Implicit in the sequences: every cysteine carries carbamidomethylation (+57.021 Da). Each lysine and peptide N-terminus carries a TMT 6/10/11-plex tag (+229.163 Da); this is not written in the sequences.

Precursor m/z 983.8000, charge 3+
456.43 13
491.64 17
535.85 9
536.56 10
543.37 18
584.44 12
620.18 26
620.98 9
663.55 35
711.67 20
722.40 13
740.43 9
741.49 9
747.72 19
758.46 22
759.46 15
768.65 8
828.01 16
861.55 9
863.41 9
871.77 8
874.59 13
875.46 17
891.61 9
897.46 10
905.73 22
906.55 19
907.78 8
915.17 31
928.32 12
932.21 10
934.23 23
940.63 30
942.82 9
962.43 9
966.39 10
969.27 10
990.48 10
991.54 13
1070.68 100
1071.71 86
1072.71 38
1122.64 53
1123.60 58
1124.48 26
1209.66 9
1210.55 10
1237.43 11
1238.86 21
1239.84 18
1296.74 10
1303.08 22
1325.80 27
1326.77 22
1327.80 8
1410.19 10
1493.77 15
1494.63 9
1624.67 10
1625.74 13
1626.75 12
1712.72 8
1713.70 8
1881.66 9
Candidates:
1) LLSPAGSSGAPASPACSSPPSSEFMDVN 0.90
PTMs: only the fixed ones
Elemental formula: C122[13C]4H198N31[15N]O45S2
Calculated monoisotopic mass: 2948.3735 Da
Intensity explained: 45%
Backbone bonds with an ion: 13 of 27
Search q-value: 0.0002
Measured neutral mass: 2948.378 Da
Stretches of unproven order: L1-L2, P4-A5, G9-A10, P11-A12, P14-A15, S21-N28
What each peak is: [(928.32, "y8"), (1122.64, "y10"), (1209.66, "y11"), (1296.74, "y12"), (1624.67, "y15"), (456.43, "b2"), (543.37, "b3"), (711.67, "b5"), (768.65, "b6"), (942.82, "b8"), (1070.68, "b10"), (1238.86, "b12"), (1325.80, "b13"), (663.55, "b13++"), (1493.77, "b15"), (747.72, "b15++"), (905.73, "b18-H2O++"), (1071.71, "b10 isotope"), (1239.84, "b12 isotope"), (1326.77, "b13 isotope"), (1494.63, "b15 isotope")]

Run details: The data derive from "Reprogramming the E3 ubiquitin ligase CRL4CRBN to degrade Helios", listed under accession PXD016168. Sample origin: Homo sapiens. Sample details: run type: fraction series; strain: Jurkat; material: cells; health: T-cell acute lymphoblastic leukemia cell line; time: 4 hours; tmt channels: vehicle (DMSO) x3, ALV1 1 µM, ALV2 1 µM; fraction: 20. Protease used: trypsin. For these measurements the instrument was Orbitrap Fusion Lumos and fragmentation was done by CID. Low-resolution MS/MS; allow 0.5 m/z on fragment masses.